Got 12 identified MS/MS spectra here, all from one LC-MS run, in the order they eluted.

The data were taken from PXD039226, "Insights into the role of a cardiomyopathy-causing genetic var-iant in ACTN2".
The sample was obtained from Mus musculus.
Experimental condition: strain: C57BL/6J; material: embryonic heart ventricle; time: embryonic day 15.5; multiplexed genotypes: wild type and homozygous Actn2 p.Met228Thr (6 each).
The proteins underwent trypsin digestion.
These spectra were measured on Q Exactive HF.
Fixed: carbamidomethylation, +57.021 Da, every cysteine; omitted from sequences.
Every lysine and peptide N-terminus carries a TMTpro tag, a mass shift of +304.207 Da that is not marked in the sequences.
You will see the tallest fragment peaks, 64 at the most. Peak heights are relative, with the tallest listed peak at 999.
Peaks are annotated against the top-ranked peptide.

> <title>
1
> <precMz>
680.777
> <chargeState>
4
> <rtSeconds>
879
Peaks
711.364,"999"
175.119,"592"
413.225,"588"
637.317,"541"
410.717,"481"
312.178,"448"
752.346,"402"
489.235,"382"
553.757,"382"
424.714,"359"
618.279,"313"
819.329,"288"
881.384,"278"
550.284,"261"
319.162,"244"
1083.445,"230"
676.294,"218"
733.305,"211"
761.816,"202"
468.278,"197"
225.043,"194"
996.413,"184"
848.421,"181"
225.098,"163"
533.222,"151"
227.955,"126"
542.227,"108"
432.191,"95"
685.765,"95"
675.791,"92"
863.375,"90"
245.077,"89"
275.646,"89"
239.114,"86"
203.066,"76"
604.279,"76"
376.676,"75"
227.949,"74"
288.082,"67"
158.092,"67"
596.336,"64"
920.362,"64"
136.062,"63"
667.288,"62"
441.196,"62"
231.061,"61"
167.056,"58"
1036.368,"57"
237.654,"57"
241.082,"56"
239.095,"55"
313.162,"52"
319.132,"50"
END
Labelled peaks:
- 175.119: y1 +R
- 312.178: y2 +H
- 413.225: y3 +T
- 550.284: y4 +H
- 275.646: y4++
- 637.317: y5 +S
- 319.162: y5++
- 752.346: y6 +D
- 376.676: y6++
- 881.384: y7 +E
- 441.196: y7++
- 996.413: y8 +D
- 1083.445: y9 +S
- 542.227: y9++
- 685.765: y12++ +DGD
- 468.278: b1 +Y
- 596.336: b2 +Q
- 711.364: b3 +D
- 848.421: b4 +H
- 424.714: b4++
- 489.235: b5++ +E
- 553.757: b6++ +E
- 618.279: b7++ +E
- 675.791: b8++ +D
- 733.305: b9++ +D
- 761.816: b10++ +G
- 819.329: b11++ +D
- 920.362: b13++ +SD
- 158.092: y1-NH3
- 863.375: y7-H2O
- 432.191: y7-H2O++
- 533.222: y9-H2O++
- 203.066: internal DS
- 225.098: internal SH
- 231.061: internal DD
- 239.114: internal HT
- 245.077: internal ED
- 288.082: internal DDG
Candidate peptides:
1) YQDHEEEDDGDSDEDSHTHR (confidence 0.99)
Elemental formula: C102[13C]7H155N31[15N]2O49
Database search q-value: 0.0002
Protein: Histidine rich calcium binding protein (Hrc, G5E8J6)
Measured neutral mass: 2719.079 Da

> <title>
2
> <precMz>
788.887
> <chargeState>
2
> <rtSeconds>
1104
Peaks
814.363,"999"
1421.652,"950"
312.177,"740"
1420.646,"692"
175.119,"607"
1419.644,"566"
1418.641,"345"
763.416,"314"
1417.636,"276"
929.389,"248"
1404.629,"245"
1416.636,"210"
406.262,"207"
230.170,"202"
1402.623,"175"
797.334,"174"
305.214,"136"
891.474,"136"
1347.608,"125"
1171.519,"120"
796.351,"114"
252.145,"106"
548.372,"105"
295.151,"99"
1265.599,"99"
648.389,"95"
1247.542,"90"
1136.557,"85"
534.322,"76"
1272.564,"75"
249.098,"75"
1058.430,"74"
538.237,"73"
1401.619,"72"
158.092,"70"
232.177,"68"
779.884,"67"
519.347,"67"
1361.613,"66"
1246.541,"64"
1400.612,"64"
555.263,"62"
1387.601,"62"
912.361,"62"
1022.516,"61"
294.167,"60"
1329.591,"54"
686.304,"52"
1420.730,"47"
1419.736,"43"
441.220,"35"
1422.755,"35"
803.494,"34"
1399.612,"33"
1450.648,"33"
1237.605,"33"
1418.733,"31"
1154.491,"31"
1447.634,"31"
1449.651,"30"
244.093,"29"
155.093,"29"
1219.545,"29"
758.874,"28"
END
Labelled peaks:
- 175.119: y1 +R
- 312.177: y2 +H
- 441.220: y3 +E
- 555.263: y4 +N
- 686.304: y5 +M
- 814.363: y6 +Q
- 929.389: y7 +D
- 1058.430: y8 +E
- 1171.519: y9 +L
- 406.262: b1 +T
- 519.347: b2 +L
- 648.389: b3 +E
- 763.416: b4 +D
- 891.474: b5 +Q
- 1022.516: b6 +M
- 1136.557: b7 +N
- 1265.599: b8 +E
- 158.092: y1-NH3
- 294.167: y2-H2O
- 295.151: y2-NH3
- 538.237: y4-NH3
- 796.351: y6-H2O
- 797.334: y6-NH3
- 912.361: y7-NH3
- 1154.491: y9-NH3
- 1237.605: a8
- 779.884: precursor-H2O++
- 244.093: internal DQ
- 305.214: cleaved tag
Candidate peptides:
1) TLEDQMNEHR (confidence 0.99)
Elemental formula: C58[13C]7H106N18[15N]2O23S
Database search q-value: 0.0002
Protein: Myosin-7 (Myh7, Q91Z83)
Measured neutral mass: 1575.759 Da

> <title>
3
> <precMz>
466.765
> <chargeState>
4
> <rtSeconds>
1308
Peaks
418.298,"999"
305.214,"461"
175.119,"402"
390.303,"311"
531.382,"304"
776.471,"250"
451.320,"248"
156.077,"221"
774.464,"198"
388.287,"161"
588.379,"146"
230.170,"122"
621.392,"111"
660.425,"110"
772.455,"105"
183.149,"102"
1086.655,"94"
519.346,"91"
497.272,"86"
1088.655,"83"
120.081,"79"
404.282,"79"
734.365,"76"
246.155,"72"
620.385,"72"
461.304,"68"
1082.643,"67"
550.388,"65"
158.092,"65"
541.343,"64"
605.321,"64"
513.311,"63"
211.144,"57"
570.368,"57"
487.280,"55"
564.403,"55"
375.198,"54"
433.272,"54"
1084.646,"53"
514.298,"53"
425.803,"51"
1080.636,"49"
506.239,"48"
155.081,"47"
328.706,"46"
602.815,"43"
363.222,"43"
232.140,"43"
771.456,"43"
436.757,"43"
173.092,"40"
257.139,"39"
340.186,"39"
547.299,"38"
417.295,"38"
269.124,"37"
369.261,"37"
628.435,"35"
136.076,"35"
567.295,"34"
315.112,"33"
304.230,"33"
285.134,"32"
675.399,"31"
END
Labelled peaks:
- 156.077: y1 +H
- 588.379: y2 +K
- 363.222: y3++ +H
- 436.757: y4++ +F
- 487.280: y5++ +T
- 567.295: y6++ +C
- 602.815: y7++ +A
- 418.298: b1 +L
- 531.382: b2 +L
- 660.425: b3 +E
- 570.368: y2-H2O
- 390.303: a1
- 120.081: F immonium
- 305.214: cleaved tag
Candidate peptides:
1) LLEACTFHKH (confidence 0.99)
Elemental formula: C72[13C]14H136N18[15N]4O21S
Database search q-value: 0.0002
Protein: Serotransferrin (Tf, Q921I1)
Measured neutral mass: 1863.031 Da

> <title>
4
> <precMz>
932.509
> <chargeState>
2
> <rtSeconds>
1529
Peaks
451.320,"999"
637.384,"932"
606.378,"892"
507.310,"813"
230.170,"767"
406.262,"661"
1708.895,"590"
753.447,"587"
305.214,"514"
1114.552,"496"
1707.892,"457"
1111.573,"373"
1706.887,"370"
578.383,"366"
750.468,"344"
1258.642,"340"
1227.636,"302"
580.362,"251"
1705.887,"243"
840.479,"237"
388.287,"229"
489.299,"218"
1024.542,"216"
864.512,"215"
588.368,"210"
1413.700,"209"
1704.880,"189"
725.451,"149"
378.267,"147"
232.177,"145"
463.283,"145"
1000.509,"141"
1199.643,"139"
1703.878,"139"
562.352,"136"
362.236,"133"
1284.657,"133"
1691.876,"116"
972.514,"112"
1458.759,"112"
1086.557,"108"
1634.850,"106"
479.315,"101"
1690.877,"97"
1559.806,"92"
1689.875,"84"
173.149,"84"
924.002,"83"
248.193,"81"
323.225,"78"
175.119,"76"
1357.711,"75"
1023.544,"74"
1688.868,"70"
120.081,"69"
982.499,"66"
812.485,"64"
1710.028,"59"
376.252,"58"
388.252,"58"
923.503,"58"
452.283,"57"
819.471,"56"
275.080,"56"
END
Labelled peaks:
- 451.320: y1 +K
- 580.362: y2 +E
- 637.384: y3 +G
- 750.468: y4 +L
- 864.512: y5 +N
- 1024.542: y6 +C
- 1111.573: y7 +S
- 1258.642: y8 +F
- 1357.711: y9 +V
- 1458.759: y10 +T
- 406.262: b1 +T
- 507.310: b2 +T
- 606.378: b3 +V
- 753.447: b4 +F
- 840.479: b5 +S
- 1000.509: b6 +C
- 1114.552: b7 +N
- 1227.636: b8 +L
- 1284.657: b9 +G
- 1413.700: b10 +E
- 562.352: y2-H2O
- 489.299: b2-H2O
- 588.368: b3-H2O
- 982.499: b6-H2O
- 378.267: a1
- 479.315: a2
- 578.383: a3
- 725.451: a4
- 812.485: a5
- 972.514: a6
- 1086.557: a7
- 1199.643: a8
- 923.503: precursor-H2O++
- 924.002: precursor-NH3++
- 275.080: internal CN
- 120.081: F immonium
- 305.214: cleaved tag
Candidate peptides:
1) TTVFSCNLGEK (confidence 0.99)
Elemental formula: C69[13C]14H136N16[15N]4O25S
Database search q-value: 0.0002
Protein: Fatty acid-binding protein 5 (Fabp5, Q05816)
Measured neutral mass: 1863.003 Da

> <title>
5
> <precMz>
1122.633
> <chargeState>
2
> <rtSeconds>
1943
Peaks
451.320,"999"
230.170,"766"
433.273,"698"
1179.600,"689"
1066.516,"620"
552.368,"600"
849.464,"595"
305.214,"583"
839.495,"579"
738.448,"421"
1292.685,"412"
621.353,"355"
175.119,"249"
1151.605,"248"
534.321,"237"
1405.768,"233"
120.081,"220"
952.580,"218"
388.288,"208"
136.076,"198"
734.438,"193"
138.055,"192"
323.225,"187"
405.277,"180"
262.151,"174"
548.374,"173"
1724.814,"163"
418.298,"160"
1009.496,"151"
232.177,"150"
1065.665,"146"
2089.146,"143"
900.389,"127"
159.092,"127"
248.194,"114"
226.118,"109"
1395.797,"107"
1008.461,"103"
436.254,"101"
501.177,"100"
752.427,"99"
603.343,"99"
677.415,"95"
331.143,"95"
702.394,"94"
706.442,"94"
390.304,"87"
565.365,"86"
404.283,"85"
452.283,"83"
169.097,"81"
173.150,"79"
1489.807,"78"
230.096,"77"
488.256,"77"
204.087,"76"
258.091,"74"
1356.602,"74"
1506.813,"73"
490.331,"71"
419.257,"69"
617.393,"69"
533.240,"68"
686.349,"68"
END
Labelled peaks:
- 451.320: y1 +K
- 552.368: y2 +T
- 738.448: y3 +W
- 839.495: y4 +T
- 952.580: y5 +I
- 1065.665: y6 +L
- 1395.797: y9 +CGI
- 433.273: b1 +Q
- 534.321: b2 +T
- 621.353: b3 +S
- 734.438: b4 +L
- 849.464: b5 +D
- 1009.496: b6 +C
- 1066.516: b7 +G
- 1179.600: b8 +I
- 1292.685: b9 +L
- 1405.768: b10 +I
- 1506.813: b11 +T
- 603.343: b3-H2O
- 405.277: a1
- 706.442: a4
- 1151.605: a8
- 331.143: internal CGI
- 159.092: W immonium
- 305.214: cleaved tag
Candidate peptides:
1) QTSLDCGILITWTK (confidence 0.99)
Elemental formula: C88[13C]14H168N20[15N]4O29S
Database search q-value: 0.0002
Protein: Hexokinase-1 (Hk1, P17710)
Measured neutral mass: 2243.251 Da

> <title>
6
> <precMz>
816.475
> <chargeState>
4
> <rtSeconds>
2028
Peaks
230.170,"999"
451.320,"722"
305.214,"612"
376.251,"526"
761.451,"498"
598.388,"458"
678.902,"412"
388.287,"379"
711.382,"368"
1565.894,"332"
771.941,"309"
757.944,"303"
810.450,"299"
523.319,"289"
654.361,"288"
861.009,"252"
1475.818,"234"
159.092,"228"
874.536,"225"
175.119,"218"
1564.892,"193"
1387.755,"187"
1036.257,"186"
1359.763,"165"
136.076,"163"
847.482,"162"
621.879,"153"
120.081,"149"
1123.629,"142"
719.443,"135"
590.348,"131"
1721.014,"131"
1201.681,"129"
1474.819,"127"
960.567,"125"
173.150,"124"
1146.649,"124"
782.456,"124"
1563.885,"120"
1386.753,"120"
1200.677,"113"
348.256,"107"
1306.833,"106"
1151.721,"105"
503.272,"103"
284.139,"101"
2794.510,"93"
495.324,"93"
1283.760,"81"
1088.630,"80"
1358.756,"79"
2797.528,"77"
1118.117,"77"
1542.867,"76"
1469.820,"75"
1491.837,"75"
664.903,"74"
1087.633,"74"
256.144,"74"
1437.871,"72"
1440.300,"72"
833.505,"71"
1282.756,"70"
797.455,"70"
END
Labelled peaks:
- 451.320: y1 +K
- 598.388: y2 +F
- 761.451: y3 +Y
- 874.536: y4 +L
- 1306.833: y5 +K
- 1437.871: y6 +M
- 719.443: y6++
- 1721.014: y8 +PW
- 861.009: y8++
- 376.251: b1 +A
- 523.319: b2 +F
- 654.361: b3 +M
- 711.382: b4 +G
- 810.450: b5 +V
- 621.879: b6++ +K
- 678.902: b7++ +N
- 1542.867: b8 +W
- 771.941: b8++
- 348.256: a1
- 495.324: a2
- 782.456: a5
- 256.144: internal WP-CO
- 284.139: internal WP
- 847.482: internal PWMK
- 960.567: internal PWMKL
- 1123.629: internal PWMKLY
- 120.081: F immonium
- 136.076: Y immonium
- 159.092: W immonium
- 305.214: cleaved tag
Candidate peptides:
1) AFMGVKNWPWMKLYFK (confidence 0.99)
Elemental formula: C134[13C]28H244N26[15N]8O31S2
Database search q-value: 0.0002
Measured neutral mass: 3261.871 Da

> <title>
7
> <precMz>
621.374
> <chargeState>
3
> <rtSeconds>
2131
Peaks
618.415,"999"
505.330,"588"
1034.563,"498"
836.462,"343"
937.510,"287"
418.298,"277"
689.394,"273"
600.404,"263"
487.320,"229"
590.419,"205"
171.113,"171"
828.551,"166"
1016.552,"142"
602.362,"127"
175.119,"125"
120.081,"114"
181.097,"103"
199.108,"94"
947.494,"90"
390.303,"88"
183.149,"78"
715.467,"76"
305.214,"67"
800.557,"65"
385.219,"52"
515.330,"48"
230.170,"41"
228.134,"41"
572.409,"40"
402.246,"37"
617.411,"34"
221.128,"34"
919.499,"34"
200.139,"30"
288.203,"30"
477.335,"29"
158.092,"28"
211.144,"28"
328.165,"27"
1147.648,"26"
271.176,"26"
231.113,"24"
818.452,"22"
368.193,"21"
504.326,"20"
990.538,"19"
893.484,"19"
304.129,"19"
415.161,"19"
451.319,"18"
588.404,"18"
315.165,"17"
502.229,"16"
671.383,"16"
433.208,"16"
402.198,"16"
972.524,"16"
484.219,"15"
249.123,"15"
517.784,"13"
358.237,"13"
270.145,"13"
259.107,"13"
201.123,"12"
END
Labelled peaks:
- 175.119: y1 +R
- 288.203: y2 +L
- 402.246: y3 +N
- 515.330: y4 +L
- 602.362: y5 +S
- 689.394: y6 +S
- 836.462: y7 +F
- 937.510: y8 +T
- 1034.563: y9 +P
- 517.784: y9++
- 1147.648: y10 +L
- 418.298: b1 +I
- 505.330: b2 +S
- 618.415: b3 +L
- 715.467: b4 +P
- 828.551: b5 +L
- 158.092: y1-NH3
- 271.176: y2-NH3
- 385.219: y3-NH3
- 671.383: y6-H2O
- 818.452: y7-H2O
- 919.499: y8-H2O
- 1016.552: y9-H2O
- 487.320: b2-H2O
- 600.404: b3-H2O
- 390.303: a1
- 477.335: a2
- 590.419: a3
- 800.557: a5
- 171.113: internal PT-CO
- 181.097: internal PT-H2O
- 183.149: internal LP-CO
- 199.108: internal PT
- 200.139: internal LN-CO
- 201.123: internal SL
- 211.144: internal LP
- 221.128: internal TF-CO
- 228.134: internal LN
- 231.113: internal TF-H2O
- 249.123: internal TF
- 315.165: internal SLN
- 402.198: internal SSLN
- 433.208: internal PTFS
- 120.081: F immonium
- 305.214: cleaved tag
Candidate peptides:
1) ISLPLPTFSSLNLR (confidence 0.99)
Elemental formula: C80[13C]7H145N19[15N]2O23
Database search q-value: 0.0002
Protein: Vimentin (Vim, P20152)
Measured neutral mass: 1861.100 Da

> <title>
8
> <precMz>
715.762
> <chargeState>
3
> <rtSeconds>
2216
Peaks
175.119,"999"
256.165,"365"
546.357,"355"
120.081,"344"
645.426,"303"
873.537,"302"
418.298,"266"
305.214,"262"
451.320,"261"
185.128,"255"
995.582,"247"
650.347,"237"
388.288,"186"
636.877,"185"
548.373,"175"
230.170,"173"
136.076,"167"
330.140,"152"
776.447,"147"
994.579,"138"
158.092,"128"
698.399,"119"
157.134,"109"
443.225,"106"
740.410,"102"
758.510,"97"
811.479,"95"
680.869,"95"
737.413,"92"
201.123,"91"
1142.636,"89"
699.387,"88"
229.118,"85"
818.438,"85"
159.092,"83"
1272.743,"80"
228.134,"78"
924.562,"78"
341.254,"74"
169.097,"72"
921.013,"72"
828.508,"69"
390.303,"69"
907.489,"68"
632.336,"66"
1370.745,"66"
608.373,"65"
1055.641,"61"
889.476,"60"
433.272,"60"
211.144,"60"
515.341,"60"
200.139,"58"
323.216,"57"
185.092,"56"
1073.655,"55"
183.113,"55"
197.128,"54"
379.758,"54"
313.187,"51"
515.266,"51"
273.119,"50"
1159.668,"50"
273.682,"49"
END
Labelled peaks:
- 175.119: y1 +R
- 515.341: y4 +AIR
- 828.508: y7 +LAE
- 1159.668: y10 +SMI
- 1272.743: y11 +I
- 636.877: y11++
- 418.298: b1 +I
- 546.357: b2 +Q
- 645.426: b3 +V
- 758.510: b4 +I
- 873.537: b5 +D
- 1073.655: b7 +IS
- 158.092: y1-NH3
- 698.399: y6-NH3
- 811.479: y7-NH3
- 924.562: y8-NH3
- 1142.636: y10-NH3
- 1370.745: y12-NH3
- 1055.641: b7-H2O
- 390.303: a1
- 157.134: internal LA-CO
- 183.113: internal IS-H2O
- 185.128: internal LA
- 200.139: internal QV-CO
- 201.123: internal IS
- 228.134: internal QV
- 229.118: internal ID
- 305.214: cleaved tag
Candidate peptides:
1) IQVIDISMILAEAIRR (confidence 0.99)
Elemental formula: C89[13C]7H170N24[15N]2O26S
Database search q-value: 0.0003
Measured neutral mass: 2144.264 Da

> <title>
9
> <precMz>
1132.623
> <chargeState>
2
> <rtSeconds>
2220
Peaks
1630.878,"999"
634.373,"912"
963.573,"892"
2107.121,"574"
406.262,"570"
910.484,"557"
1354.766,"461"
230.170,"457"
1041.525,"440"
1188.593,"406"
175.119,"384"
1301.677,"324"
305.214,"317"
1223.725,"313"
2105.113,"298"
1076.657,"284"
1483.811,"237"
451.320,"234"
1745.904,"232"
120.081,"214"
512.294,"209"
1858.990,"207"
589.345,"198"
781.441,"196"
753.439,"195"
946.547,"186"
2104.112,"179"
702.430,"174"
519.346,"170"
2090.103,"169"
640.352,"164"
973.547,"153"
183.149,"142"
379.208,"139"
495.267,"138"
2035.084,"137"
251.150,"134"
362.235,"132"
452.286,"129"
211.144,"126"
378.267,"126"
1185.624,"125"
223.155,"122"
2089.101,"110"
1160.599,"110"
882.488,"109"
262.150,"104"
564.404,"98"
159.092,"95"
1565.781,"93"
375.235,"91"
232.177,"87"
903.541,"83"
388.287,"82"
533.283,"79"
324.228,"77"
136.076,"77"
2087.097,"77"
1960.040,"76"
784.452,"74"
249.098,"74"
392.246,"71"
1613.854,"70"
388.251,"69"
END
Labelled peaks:
- 175.119: y1 +R
- 262.150: y2 +S
- 375.235: y3 +I
- 512.294: y4 +H
- 640.352: y5 +Q
- 753.439: y6 +L
- 963.573: y8 +PI
- 1076.657: y9 +L
- 1223.725: y10 +F
- 1354.766: y11 +M
- 1483.811: y12 +E
- 1630.878: y13 +F
- 1745.904: y14 +D
- 1858.990: y15 +L
- 406.262: b1 +T
- 519.346: b2 +L
- 634.373: b3 +D
- 781.441: b4 +F
- 910.484: b5 +E
- 1041.525: b6 +M
- 1188.593: b7 +F
- 1301.677: b8 +L
- 495.267: y4-NH3
- 946.547: y8-NH3
- 1613.854: y13-NH3
- 378.267: a1
- 882.488: a5
- 1160.599: a7
- 183.149: internal LP-CO
- 211.144: internal LP
- 223.155: internal HI-CO
- 251.150: internal HI
- 324.228: internal LPI
- 379.208: internal LQH
- 452.286: internal PILQ
- 589.345: internal PILQH
- 702.430: internal PILQHI
- 120.081: F immonium
- 305.214: cleaved tag
Candidate peptides:
1) TLDFEMFLPILQHISR (confidence 0.99)
Elemental formula: C99[13C]7H167N23[15N]2O27S
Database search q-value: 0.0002
Protein: Myosin light chain 4 (Myl4, P09541)
Measured neutral mass: 2263.231 Da

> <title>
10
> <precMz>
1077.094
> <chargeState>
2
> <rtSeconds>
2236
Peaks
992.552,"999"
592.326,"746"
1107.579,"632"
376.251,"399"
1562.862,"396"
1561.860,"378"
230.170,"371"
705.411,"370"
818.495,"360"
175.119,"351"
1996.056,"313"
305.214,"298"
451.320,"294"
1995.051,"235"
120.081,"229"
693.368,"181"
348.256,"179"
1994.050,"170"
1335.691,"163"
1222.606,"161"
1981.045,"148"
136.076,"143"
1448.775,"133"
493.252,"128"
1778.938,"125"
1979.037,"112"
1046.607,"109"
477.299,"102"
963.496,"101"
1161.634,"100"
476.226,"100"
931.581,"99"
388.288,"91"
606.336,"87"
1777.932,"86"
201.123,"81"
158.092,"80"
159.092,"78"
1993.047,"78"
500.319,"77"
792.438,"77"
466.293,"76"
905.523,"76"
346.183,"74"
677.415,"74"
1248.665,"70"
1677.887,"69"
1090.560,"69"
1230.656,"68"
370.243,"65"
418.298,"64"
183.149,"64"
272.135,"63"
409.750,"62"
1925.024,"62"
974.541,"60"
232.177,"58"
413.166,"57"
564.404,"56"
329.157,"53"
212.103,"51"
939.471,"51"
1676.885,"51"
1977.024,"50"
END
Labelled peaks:
- 175.119: y1 +R
- 346.183: y3 +GN
- 493.252: y4 +F
- 606.336: y5 +L
- 693.368: y6 +S
- 792.438: y7 +V
- 905.523: y8 +L
- 992.552: y9 +S
- 1107.579: y10 +D
- 1222.606: y11 +D
- 1335.691: y12 +L
- 1448.775: y13 +L
- 1561.860: y14 +L
- 1676.885: y15 +D
- 1777.932: y16 +T
- 376.251: b1 +A
- 477.299: b2 +T
- 592.326: b3 +D
- 705.411: b4 +L
- 818.495: b5 +L
- 931.581: b6 +L
- 1046.607: b7 +D
- 1161.634: b8 +D
- 1248.665: b9 +S
- 158.092: y1-NH3
- 272.135: y2-NH3
- 329.157: y3-NH3
- 476.226: y4-NH3
- 974.541: y9-H2O
- 1090.560: y10-NH3
- 1230.656: b9-H2O
- 348.256: a1
- 677.415: a4
- 201.123: internal SL
- 120.081: F immonium
- 305.214: cleaved tag
- 1562.862: y14 M+1
- 1677.887: y15 M+1
- 1778.938: y16 M+1
Candidate peptides:
1) ATDLLLDDSLVSLFGNR (confidence 0.99)
Elemental formula: C89[13C]7H158N22[15N]2O31
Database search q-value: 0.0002
Protein: Peroxiredoxin-5, mitochondrial (Prdx5, P99029)
Measured neutral mass: 2152.173 Da

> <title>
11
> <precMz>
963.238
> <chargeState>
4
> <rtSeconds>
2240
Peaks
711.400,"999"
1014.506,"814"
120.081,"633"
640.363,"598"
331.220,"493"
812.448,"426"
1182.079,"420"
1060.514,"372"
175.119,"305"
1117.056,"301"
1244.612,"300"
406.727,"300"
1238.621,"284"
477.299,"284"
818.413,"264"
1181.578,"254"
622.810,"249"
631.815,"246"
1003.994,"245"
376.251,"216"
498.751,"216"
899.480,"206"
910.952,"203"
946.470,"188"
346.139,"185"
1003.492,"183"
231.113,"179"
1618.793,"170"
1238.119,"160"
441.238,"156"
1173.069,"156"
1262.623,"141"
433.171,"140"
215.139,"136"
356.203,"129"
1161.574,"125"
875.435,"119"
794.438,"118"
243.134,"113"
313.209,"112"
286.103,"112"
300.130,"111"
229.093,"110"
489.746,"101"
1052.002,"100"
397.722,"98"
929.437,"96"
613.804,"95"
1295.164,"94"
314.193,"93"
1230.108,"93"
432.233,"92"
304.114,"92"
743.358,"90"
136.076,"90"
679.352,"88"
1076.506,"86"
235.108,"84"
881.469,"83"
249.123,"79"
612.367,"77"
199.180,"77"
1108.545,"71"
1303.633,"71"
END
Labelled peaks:
- 175.119: y1 +R
- 331.220: y2 +R
- 946.470: y7
- 818.413: y13++
- 875.435: y14++ +N
- 910.952: y15++ +A
- 1003.492: y17++ +NA
- 1060.514: y18++ +N
- 1117.056: y19++ +L
- 1181.578: y20++ +E
- 1238.119: y21++ +L
- 376.251: b1 +A
- 477.299: b2 +T
- 640.363: b3 +Y
- 711.400: b4 +A
- 812.448: b5 +T
- 899.480: b6 +S
- 1014.506: b7 +D
- 1161.574: b8 +F
- 1262.623: b9 +T
- 313.209: y2-H2O
- 314.193: y2-NH3
- 743.358: y6-NH3
- 929.437: y7-NH3
- 1076.506: y8-NH3
- 1303.633: y10-NH3
- 1618.793: y13-NH3
- 1052.002: y18-NH3++
- 1108.545: y19-NH3++
- 1173.069: y20-NH3++
- 794.438: b5-H2O
- 881.469: b6-H2O
- 1244.612: b9-H2O
- 612.367: a3
- 215.139: internal TL
- 229.093: internal NN
- 231.113: internal FT-H2O
- 235.108: internal YA
- 243.134: internal LE
- 249.123: internal FT
- 286.103: internal TSD-H2O
- 300.130: internal NNA
- 304.114: internal TSD
- 120.081: F immonium
- 136.076: Y immonium
- 1003.994: y17++ M+1
- 1182.079: y20++ M+1
- 1238.621: y21++ M+1
Candidate peptides:
1) ATYATSDFTLLELNNAANPAFNLFWAGWDRR (confidence 0.99)
Elemental formula: C171[13C]7H258N44[15N]2O50
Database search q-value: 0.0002
Protein: Protease 1 (P15636)
Measured neutral mass: 3848.923 Da

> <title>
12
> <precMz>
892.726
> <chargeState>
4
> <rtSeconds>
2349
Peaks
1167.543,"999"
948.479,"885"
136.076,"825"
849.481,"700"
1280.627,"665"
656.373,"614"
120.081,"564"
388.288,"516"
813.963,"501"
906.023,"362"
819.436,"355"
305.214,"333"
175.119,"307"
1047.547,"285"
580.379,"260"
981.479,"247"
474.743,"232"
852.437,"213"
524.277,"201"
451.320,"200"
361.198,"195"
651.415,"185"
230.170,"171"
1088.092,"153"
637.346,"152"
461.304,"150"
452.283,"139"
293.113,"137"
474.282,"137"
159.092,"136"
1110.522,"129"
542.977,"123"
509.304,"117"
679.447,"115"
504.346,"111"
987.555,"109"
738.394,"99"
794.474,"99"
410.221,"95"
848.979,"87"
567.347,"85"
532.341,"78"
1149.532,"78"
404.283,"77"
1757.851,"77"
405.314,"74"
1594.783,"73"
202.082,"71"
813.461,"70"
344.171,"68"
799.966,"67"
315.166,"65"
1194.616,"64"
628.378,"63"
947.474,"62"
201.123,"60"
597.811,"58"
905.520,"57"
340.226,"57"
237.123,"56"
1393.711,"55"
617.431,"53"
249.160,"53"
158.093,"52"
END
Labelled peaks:
- 175.119: y1 +R
- 361.198: y2 +W
- 474.282: y3 +L
- 637.346: y4 +Y
- 738.394: y5 +T
- 852.437: y6 +N
- 981.479: y7 +E
- 1110.522: y8 +E
- 1167.543: y9 +G
- 1280.627: y10 +L
- 1393.711: y11 +I
- 1594.783: y13 +SN
- 1757.851: y14 +Y
- 452.283: b1 +F
- 509.304: b2 +G
- 656.373: b3 +F
- 819.436: b4 +Y
- 948.479: b5 +E
- 1047.547: b6 +V
- 1194.616: b7 +F
- 813.963: b8++ +K
- 849.481: b9++ +A
- 906.023: b10++ +L
- 987.555: b11++ +Y
- 1088.092: b13++ +SN
- 158.093: y1-NH3
- 344.171: y2-NH3
- 1149.532: y9-H2O
- 628.378: a3
- 202.082: internal SN
- 293.113: internal YE
- 315.166: internal SNI
- 504.346: internal KA
- 580.379: internal FK
- 617.431: internal KAL
- 651.415: internal FKA
- 679.447: internal VFK
- 120.081: F immonium
- 136.076: Y immonium
- 159.092: W immonium
- 305.214: cleaved tag
Candidate peptides:
1) FGFYEVFKALYSNILGEENTYLWR (confidence 0.99)
Elemental formula: C159[13C]14H249N33[15N]4O44
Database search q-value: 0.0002
Protein: Solute carrier family 25 member 3 (Slc25a3, Q8VEM8)
Measured neutral mass: 3566.875 Da